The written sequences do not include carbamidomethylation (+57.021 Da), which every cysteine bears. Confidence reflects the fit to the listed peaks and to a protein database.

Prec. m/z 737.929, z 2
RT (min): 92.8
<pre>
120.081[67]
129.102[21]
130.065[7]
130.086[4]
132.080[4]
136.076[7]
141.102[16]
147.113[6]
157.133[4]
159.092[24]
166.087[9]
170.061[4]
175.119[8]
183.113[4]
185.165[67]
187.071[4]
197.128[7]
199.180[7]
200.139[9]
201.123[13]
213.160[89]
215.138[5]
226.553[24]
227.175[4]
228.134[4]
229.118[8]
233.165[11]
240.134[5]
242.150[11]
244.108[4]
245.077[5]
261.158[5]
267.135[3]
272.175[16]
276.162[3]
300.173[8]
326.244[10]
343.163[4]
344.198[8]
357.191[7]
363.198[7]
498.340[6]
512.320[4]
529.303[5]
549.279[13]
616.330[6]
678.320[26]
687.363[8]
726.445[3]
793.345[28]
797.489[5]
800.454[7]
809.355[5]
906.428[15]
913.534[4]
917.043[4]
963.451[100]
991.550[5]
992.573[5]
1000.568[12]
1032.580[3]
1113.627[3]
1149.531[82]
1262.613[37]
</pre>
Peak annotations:
m/z 147.113: y1 +K
m/z 529.303: y5
m/z 616.330: y6 +S
m/z 687.363: y7 +A
m/z 800.454: y8 +I
m/z 913.534: y9 +L
m/z 1000.568: y10 +S
m/z 215.138: b2 +IT
m/z 129.102: y1-H2O
m/z 130.086: y1-NH3
m/z 197.128: b2-H2O
m/z 344.198: b3-H2O
m/z 120.081: F immonium
Ranked matches:
#1 ITFISLIASPEGVK, probability 99%
Modified residues: none; Elemental formula: C69H115N15O20; Theoretical neutral mass: 1473.8443 Da; Matched intensity: 17%; Cleavages seen: 8 of 13; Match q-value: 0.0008; Protein match: Uracil phosphoribosyltransferase (upp, H9UBJ5); Order not fixed by the main ion series: I1-T2, F3-I4, P10-V13
Looks chimeric with: VIIWGIDEWSTR [z=2] - y1 175.119, b2 213.160, b3 326.244, y3 363.198, b4 512.320, y4 549.279, y5 678.320, y6 793.345, y7 906.428, y8 963.451, y9 1149.531, y10 1262.613

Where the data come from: Sample organism: Fervidobacterium pennivorans DSM 9078. Sample conditions: strain: DSM 9078; genome: CP003260. The proteins were cleaved with trypsin. Mass spectrometer used: Orbitrap Exploris 480.